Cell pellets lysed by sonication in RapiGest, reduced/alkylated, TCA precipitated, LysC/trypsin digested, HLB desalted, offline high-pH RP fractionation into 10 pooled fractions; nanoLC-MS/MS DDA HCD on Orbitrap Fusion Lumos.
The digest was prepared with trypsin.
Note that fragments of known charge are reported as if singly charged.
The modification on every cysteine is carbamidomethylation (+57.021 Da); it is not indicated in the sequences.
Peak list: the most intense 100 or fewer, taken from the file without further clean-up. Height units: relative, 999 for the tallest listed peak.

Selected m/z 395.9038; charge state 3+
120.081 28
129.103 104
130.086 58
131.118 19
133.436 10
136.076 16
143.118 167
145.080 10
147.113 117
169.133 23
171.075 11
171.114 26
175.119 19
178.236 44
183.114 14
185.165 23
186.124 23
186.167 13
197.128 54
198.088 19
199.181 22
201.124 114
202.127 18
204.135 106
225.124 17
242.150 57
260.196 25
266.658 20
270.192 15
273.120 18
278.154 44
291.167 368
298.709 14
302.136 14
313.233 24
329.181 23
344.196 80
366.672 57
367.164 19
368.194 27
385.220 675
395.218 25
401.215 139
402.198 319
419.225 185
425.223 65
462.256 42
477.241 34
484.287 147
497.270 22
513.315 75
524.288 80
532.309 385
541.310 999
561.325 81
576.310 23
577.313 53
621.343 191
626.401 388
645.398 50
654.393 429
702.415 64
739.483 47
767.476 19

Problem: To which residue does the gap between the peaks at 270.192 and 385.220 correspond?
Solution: The match is aspartate (D): gap 115.028, residue mass 115.027.

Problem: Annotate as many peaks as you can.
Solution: 147.113 y1 +K, 204.135 y2 +G, 291.167 y3 +S, 419.225 y4 +Q, 532.309 y5 +L, 266.658 y5++, 645.398 y6 +L, 702.415 y7 +G, 270.192 b2 +RL, 385.220 b3 +D, 484.287 b4 +V, 541.310 b5 +G, 654.393 b6 +L, 767.476 b7 +L, 129.103 y1-H2O, 130.086 y1-NH3, 186.124 y2-H2O, 401.215 y4-H2O, 402.198 y4-NH3, 368.194 b3-NH3, 524.288 b5-NH3, 513.315 a5, 626.401 a6, 739.483 a7, 143.118 internal-GL-CO, 171.114 internal-GL, 242.150 internal-LQ, 273.120 internal-QSG, 329.181 internal-LQS

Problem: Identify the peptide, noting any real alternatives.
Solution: RLDVGLLQSGK, probability 0.99

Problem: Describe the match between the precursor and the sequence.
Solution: The calculated m/z equals 395.9032; accordingly, the error equals +1.6 ppm.

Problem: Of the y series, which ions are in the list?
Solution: y1, y2, y3, y4, y5, y6 and y7.

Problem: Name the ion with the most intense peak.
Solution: m/z 541.310 represents b5, namely the first 5 residues (RLDVG), charge 1+.

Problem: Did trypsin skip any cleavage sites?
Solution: Missed cleavage count: 1; located after R1.